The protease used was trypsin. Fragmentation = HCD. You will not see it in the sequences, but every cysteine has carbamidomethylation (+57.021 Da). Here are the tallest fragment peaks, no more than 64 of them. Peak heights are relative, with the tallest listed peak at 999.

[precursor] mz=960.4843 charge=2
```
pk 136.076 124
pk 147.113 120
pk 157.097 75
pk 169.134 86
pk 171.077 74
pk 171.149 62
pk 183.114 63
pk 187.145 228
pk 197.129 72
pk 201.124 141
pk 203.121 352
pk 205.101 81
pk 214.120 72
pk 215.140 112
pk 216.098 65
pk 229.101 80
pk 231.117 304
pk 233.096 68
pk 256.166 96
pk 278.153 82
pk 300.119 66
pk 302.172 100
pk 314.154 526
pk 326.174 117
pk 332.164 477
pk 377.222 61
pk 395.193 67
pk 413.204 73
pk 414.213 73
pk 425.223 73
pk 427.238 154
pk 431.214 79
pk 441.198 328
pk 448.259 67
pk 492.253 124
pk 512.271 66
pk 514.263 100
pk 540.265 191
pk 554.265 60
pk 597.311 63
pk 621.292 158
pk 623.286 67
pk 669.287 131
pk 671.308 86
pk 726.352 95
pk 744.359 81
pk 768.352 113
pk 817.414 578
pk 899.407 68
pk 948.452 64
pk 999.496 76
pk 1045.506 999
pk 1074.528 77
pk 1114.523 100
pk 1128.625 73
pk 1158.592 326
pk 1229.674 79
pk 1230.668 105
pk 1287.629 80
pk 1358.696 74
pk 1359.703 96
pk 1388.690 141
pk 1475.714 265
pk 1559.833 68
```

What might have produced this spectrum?
MVTISTELPMPVEDVMK [99%]

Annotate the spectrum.
- y1, 147.113
- PV-CO internal, 169.134
- VT-H2O internal, 183.114
- TI-CO internal, 187.145
- PV internal, 197.129
- VT internal, 201.124
- a2, 203.121
- TI internal, 215.140
- PM internal, 229.101
- b2, 231.117
- y2, 278.153
- TIS internal, 302.172
- b3-H2O, 314.154
- PVE internal, 326.174
- b3, 332.164
- y3, 377.222
- PMPV internal, 425.223
- b4-H2O, 427.238
- ISTE internal, 431.214
- PVED internal, 441.198
- y4, 492.253
- PVEDV internal, 540.265
- PMPVE internal, 554.265
- y5, 621.292
- PMPVED internal, 669.287
- PVEDVM internal, 671.308
- b7-H2O, 744.359
- y7, 817.414
- y8, 948.452
- y9, 1045.506
- y10, 1158.592
- y11, 1287.629
- y12, 1388.690
- y13, 1475.714

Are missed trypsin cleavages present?
No site was missed.

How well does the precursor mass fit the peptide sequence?
Theoretical m/z 960.4800; mass error +4.5 ppm.

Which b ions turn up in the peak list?
b2 and b3.